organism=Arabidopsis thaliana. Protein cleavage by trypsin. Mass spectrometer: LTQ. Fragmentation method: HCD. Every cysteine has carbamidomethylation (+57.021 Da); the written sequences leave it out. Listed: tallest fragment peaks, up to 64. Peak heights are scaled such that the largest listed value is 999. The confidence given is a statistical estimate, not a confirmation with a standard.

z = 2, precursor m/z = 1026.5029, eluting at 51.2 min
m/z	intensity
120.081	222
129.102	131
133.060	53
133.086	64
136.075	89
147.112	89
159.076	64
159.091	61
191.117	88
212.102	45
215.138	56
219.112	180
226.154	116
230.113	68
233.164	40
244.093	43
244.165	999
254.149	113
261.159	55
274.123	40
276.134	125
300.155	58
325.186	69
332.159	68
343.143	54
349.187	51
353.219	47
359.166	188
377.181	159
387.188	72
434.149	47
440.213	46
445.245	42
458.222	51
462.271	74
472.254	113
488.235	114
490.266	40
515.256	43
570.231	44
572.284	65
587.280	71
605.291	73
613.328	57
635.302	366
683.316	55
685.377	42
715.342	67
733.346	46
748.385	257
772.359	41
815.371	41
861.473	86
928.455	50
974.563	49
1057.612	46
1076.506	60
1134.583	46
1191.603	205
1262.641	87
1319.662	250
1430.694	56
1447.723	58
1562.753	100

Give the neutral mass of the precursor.
It comes to 2050.991 Da, via (m/z − 1.00728) × 2.

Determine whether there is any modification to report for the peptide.
No, nothing to report.

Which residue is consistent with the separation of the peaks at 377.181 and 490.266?
Observed difference: 113.085. Matching residue: leucine or isoleucine (L/I). Residue mass: 113.084.

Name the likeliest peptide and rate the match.
FAGTLDQGAGCLIIFEDPK [probable]

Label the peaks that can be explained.
mz,ion
244.165,y2
635.302,y5
748.385,y6
1319.662,y12
120.081,imm F
1191.603,y10
359.166,b4-18
219.112,b2
377.181,b4
129.102,y1-18
276.134,b3
226.154,y2-18
488.235,y4
472.254,b5-18
1562.753,y14
147.112,y1
191.117,a2
1262.641,y11
861.473,y7
462.271,a5
605.291,b6
387.188,internal-GTLD
587.280,b6-18
230.113,internal-AGT
715.342,b7-18
159.076,internal-GT
1447.723,y13
1430.694,y13-17
215.138,internal-TL
261.159,internal-IF
349.187,a4
458.222,internal-TLDQ
733.346,b7
1134.583,y9
212.102,internal-AGT-18
244.093,internal-DQ
772.359,b8-18
233.164,internal-IF-28
274.123,internal-CL
490.266,b5

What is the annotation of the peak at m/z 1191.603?
The peak at m/z 1191.603 belongs to y10, i.e. the last 10 residues (GCLIIFEDPK), charge 1+.

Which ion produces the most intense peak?
m/z 244.165 is y2: the last 2 residues (PK), charge 1+.